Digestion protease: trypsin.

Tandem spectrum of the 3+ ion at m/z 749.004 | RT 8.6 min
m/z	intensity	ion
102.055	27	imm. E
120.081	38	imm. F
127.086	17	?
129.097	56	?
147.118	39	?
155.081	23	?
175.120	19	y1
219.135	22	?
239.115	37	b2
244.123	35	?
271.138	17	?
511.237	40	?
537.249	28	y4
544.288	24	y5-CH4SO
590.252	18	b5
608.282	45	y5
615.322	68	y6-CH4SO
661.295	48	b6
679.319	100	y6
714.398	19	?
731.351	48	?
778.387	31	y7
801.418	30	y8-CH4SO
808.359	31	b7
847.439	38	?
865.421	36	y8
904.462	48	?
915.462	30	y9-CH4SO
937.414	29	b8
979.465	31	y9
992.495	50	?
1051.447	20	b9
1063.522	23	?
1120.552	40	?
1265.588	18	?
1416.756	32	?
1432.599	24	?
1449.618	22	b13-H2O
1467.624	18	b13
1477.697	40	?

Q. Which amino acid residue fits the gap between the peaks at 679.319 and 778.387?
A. Observed difference: 99.068. Matching residue: valine (V). Residue mass: 99.068.

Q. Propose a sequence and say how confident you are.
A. {"THSTYAFENNTNSVAASQM[Oxidation]R": "99%"}

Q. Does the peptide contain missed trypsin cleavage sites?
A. No, none.

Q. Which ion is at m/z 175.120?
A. The signal at m/z 175.120 corresponds to y1, namely the last residue (R), charge 1+.

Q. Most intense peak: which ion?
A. The m/z 679.319 peak is y6, meaning the last 6 residues (AASQMR), charge 1+.